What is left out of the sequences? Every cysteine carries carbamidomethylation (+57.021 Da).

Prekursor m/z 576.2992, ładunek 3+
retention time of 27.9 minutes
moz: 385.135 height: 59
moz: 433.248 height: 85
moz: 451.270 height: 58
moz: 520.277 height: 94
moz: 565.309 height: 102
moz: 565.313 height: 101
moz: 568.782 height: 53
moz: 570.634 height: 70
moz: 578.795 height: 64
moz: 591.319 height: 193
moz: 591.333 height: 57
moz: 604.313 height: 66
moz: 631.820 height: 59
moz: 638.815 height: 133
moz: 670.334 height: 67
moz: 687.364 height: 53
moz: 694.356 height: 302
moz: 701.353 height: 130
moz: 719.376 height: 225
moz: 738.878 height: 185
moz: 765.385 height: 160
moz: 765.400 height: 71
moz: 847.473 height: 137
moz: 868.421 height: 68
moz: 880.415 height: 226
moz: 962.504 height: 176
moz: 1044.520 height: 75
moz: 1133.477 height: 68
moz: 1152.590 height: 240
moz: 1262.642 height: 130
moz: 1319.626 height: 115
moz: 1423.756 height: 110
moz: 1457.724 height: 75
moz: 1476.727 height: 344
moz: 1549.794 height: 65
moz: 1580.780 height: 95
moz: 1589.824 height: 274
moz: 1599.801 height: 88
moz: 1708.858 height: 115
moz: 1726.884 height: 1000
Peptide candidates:
- HISINEADKQAMLEK, 99%
Modified residues: none; Formula: C73H123N21O25S; Precursor error: +2.2 ppm; Share of listed intensity explained: 70%; Bond coverage: 11 of 14; Protein: glycine dehydrogenase (aminomethyl-transferring) (gcvP, A0A3M7TGG4); Species: Chryseobacterium nematophagum; Precursor neutral mass: 1725.876 Da; Residues whose order the peaks leave open: S3-I4, M12-E14
Labelled peaks: 1726.884 prec | 1476.727 y13 | 694.356 b6 | 1589.824 y14 | 880.415 b8 | 719.376 y6 | 591.319 y5 | 738.878 y13^2 | 962.504 y8 | 765.385 b7 | 847.473 y7 | 638.815 y11^2 | 701.353 y6-18 | 565.309 b5 | 1580.780 b14 | 520.277 y4 | 433.248 b4-18 | 604.313 b11^2 | 451.270 b4 | 568.782 b10^2

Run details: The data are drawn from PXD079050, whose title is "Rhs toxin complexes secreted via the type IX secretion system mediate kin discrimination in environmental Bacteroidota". The sample analysed here came from Chryseobacterium nematophagum. Recorded for this sample: material: culture supernatant (secreted proteins); time: overnight culture; extract: TCA precipitation. enzyme=trypsin. The peptides were measured on timsTOF HT.